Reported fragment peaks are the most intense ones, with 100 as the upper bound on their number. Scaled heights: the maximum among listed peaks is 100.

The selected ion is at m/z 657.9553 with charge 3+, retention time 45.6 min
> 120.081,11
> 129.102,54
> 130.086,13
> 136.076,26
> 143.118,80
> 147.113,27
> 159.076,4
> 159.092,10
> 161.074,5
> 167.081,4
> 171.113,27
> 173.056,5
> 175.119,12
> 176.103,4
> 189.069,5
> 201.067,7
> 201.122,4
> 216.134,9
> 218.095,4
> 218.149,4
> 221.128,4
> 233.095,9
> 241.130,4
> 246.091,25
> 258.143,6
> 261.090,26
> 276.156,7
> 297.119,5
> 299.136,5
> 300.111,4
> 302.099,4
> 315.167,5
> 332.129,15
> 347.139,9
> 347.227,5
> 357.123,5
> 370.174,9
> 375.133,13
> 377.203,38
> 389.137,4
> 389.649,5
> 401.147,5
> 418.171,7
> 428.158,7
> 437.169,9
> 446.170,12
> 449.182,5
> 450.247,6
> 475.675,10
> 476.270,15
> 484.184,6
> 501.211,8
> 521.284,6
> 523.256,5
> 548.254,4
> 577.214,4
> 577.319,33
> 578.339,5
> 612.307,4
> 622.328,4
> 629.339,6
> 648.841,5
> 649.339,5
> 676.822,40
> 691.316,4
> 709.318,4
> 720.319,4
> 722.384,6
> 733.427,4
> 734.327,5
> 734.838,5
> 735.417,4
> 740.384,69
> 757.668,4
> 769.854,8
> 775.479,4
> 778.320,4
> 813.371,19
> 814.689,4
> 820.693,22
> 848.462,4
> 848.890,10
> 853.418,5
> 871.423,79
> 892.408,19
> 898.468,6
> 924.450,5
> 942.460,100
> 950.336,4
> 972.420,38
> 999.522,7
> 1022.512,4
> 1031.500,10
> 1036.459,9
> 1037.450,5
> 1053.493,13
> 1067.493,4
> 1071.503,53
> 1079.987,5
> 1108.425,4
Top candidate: C(pyrocam)RHPEDGDSSDSWITVK
Posterior probability: 40%
Other contenders: none of these 60%
Measured neutral mass: 1970.844 Da
What each peak is:
129.102  y1-H2O
130.086  y1-NH3
147.113  y1
159.092  imm. W
300.111  b2
347.227  y3
389.649  b6++
437.169  b3
475.675  b8++
733.427  y6
848.462  y7
950.336  b8
1022.512  y9

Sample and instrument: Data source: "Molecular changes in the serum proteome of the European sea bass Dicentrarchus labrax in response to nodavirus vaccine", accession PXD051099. Sample origin: Dicentrarchus labrax. The sample: material: blood serum. The digest was prepared with trypsin. Spectra from Orbitrap Exploris 480.